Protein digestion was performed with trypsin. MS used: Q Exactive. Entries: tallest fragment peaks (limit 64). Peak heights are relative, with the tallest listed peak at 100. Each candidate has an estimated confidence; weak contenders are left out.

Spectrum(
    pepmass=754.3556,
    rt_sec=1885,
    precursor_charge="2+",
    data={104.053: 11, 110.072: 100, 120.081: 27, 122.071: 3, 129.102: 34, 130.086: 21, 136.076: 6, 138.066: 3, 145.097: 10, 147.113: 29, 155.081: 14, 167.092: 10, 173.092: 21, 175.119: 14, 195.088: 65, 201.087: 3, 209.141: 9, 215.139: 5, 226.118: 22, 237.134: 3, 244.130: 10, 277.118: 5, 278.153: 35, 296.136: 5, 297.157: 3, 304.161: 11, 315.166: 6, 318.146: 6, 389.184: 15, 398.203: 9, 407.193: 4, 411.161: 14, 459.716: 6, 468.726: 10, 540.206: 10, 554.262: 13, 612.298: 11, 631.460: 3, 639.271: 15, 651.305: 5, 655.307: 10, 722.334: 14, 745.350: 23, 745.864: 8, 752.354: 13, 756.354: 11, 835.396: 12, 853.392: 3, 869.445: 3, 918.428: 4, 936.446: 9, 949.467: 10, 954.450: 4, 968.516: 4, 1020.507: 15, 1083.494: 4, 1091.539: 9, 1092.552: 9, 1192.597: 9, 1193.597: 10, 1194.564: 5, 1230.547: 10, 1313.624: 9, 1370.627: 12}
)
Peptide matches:
* HGTDEVITTFEMK, probability 0.99
Molecular formula: C65H102N16O23S
Monoisotopic mass: 1506.7024 Da
Error: -3.8 ppm
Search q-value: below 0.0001
Peaks accounted for:
104.05	Imm-M
110.07	Imm-H
120.08	Imm-F
129.10	y1-H2O
130.09	y1-NH3
147.11	y1
167.09	a2
195.09	b2
215.14	int. IT
277.12	int. FE
278.15	y2
296.14	b3
389.18	y3-H2O
407.19	y3
411.16	b4
468.73	b9-H2O++
540.21	b5
554.26	y4
639.27	b6
655.31	y5
745.35	precursor-H2O++
752.35	b7
756.35	y6
835.40	b8-H2O
853.39	b8
869.45	y7
936.45	b9-H2O
954.45	b9
968.52	y8
1083.49	b10-H2O
1194.56	y10-H2O
1230.55	b11
1313.62	y11
1370.63	y12